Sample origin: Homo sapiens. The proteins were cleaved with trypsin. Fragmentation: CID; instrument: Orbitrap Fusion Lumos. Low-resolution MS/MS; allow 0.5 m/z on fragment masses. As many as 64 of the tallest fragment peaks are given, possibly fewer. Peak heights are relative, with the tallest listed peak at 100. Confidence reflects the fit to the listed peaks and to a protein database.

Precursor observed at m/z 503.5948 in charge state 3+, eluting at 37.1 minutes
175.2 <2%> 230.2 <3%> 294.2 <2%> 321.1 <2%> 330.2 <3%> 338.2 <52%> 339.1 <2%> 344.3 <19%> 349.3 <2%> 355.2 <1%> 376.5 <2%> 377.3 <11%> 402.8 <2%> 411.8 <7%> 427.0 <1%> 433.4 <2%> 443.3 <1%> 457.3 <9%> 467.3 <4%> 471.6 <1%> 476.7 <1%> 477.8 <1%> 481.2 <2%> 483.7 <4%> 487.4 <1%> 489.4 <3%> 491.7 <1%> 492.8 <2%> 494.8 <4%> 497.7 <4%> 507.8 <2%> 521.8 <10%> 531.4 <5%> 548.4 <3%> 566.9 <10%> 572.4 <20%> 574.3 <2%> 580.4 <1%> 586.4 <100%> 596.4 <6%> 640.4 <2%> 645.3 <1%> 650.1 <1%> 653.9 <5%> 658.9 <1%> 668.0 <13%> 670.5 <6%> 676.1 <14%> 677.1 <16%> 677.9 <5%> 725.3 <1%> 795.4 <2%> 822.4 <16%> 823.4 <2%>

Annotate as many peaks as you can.
y1+ +R at 175.2 | y2+ +Y at 338.2 | y3+ +E at 467.3 | y4+ +E at 596.4 | y6+ +PE at 822.4 | y6++ at 411.8 | y9++ +PGR at 566.9 | b1+ +(tmt)-F at 377.3 | b3+ +PG at 531.4 | b4++ +R at 344.3 | b6++ +PE at 457.3 | b7++ +E at 521.8 | b8++ +E at 586.4 | b9++ +Y at 668.0 | b4-NH3+ at 670.5 | y6+ isotope at 823.4

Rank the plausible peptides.
(tmt)-FPGRPEEEYR (confidence 99%)

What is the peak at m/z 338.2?
At m/z 338.2: y2+, corresponding to the last 2 residues (YR), charge 1+.

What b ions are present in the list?
b1, b3, b4, b6, b7, b8 and b9.

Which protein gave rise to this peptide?
ATP-binding cassette sub-family F member 3 (ABCF3, Q9NUQ8), residues 582 to 591.

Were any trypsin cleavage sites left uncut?
No site was missed.